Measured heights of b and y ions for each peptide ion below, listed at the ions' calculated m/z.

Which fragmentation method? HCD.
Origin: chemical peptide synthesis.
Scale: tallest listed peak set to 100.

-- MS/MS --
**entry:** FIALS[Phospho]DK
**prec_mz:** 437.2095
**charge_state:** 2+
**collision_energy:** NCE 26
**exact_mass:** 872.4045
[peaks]
147.11	18 (y1)
261.16	52 (b2)
262.14	5 (y2)
332.20	6 (b3)
363.68	3 (y6++)
429.14	6 (y3)
542.22	2 (y4)
613.26	100 (y5)
726.34	17 (y6)

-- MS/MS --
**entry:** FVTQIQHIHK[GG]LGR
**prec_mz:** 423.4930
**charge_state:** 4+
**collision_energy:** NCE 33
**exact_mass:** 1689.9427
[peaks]
175.12	10 (y1)
232.14	21 (y2)
242.15	10 (y5+++)
247.14	15 (b2)
345.22	28 (y3)
362.71	22 (y5++)
419.26	11 (y6++)
482.28	10 (y11+++)
487.79	55 (y7++)
551.82	20 (y8++)
587.36	50 (y4)
608.36	63 (y9++)
672.39	13 (y10++)
722.91	24 (y11++)
724.42	100 (y5)
837.51	44 (y6)
974.56	32 (y7)
1102.62	7 (y8)

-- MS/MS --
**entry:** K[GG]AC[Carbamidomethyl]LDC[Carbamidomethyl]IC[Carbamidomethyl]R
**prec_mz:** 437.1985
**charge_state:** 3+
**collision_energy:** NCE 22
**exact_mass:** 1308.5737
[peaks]
168.08	1 (y2++)
175.12	12 (y1)
224.62	6 (y3++)
237.61	10 (b3++)
294.15	3 (b4++)
304.64	21 (y4++)
314.18	20 (b2)
335.15	100 (y2)
351.67	28 (b5++)
362.15	7 (y5++)
418.69	6 (y6++)
431.68	12 (b6++)
448.23	69 (y3)
474.21	62 (b3)
498.71	7 (y7++)
534.23	3 (y8++)
587.30	28 (b4)
608.26	84 (y4)
702.32	36 (b5)
723.29	40 (y5)
836.38	8 (y6)
862.35	22 (b6)

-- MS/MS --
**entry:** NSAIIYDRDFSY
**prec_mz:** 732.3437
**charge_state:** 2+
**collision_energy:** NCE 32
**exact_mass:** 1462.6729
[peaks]
182.08	12 (y1)
202.08	80 (b2)
269.11	11 (y2)
273.12	88 (b3)
386.20	22 (b4)
499.29	2 (b5)
687.31	20 (y5)
802.34	28 (y6)
933.48	1 (b8)
965.40	82 (y7)
1048.51	8 (b9)
1078.48	100 (y8)
1191.57	42 (y9)
1195.57	4 (b10)
1262.61	18 (y10)
1282.61	2 (b11)
1349.64	1 (y11)

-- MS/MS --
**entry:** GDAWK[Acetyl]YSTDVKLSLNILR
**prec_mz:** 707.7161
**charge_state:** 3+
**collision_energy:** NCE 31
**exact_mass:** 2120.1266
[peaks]
173.06	6 (b2)
175.12	12 (y1)
244.09	12 (b3)
288.20	3 (y2)
401.29	3 (y3)
430.17	10 (b4)
478.82	15 (y8++)
515.33	8 (y4)
528.35	16 (y9++)
600.28	7 (b5)
628.41	12 (y5)
636.39	11 (y11++)
679.90	33 (y12++)
715.45	43 (y6)
761.44	100 (y13++)
828.53	49 (y7)
846.49	89 (y14++)
939.53	17 (y15++)
956.63	28 (y8)
975.05	8 (y16++)
1055.69	12 (y9)
1170.72	3 (y10)
1271.77	5 (y11)
1358.80	8 (y12)
1521.86	6 (y13)

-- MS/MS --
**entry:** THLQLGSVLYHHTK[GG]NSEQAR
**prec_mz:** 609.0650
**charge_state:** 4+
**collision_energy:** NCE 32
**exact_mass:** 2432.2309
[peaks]
175.12	15 (y1)
239.11	66 (b2)
325.68	11 (b6++)
352.20	26 (b3)
374.21	25 (y3)
480.26	39 (b4)
495.57	11 (y11+++)
503.26	13 (y4)
533.27	19 (y12+++)
566.29	11 (y13+++)
577.31	9 (b14+++)
590.29	35 (y5)
592.79	54 (y9++)
595.30	23 (y14+++)
650.36	25 (b6)
661.32	69 (y10++)
704.33	31 (y6)
732.38	12 (y18+++)
737.39	45 (b7)
742.85	100 (y11++)
744.39	11 (b13++)
799.40	99 (y12++)
836.46	27 (b8)
848.93	20 (y13++)
892.45	21 (y14++)
920.96	56 (y15++)
977.50	37 (y16++)
1047.52	28 (y8)
1184.58	25 (y9)